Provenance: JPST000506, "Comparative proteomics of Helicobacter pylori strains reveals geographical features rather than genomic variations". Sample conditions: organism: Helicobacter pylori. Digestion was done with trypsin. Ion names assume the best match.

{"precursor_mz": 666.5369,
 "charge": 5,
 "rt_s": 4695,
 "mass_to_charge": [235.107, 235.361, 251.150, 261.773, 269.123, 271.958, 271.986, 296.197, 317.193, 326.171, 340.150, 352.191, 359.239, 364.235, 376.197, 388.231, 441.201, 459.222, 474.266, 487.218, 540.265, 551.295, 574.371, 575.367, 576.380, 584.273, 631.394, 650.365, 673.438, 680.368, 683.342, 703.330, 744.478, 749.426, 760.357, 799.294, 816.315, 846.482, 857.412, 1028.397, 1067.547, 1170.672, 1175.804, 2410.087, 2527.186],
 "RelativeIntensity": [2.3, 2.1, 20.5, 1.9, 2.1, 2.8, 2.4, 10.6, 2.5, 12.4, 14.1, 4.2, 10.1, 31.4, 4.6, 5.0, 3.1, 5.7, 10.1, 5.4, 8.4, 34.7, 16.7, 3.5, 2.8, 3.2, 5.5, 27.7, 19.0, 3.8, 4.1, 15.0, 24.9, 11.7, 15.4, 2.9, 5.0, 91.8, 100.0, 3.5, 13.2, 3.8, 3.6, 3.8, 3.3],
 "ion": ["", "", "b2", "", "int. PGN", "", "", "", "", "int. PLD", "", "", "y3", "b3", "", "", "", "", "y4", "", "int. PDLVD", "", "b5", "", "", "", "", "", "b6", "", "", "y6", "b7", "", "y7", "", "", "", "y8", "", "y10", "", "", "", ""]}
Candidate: LHIPIVAPLDTNC[Carbamidomethyl]DPDLVDYPIPGNDDAIR [90%]
Elemental formula: C147H230N38O48S
Mass error: +1.1 ppm
Bonds covered: 11 of 29
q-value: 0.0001
Protein match: Small ribosomal subunit protein uS2 (rpsB, P56009)
Residues: 177-206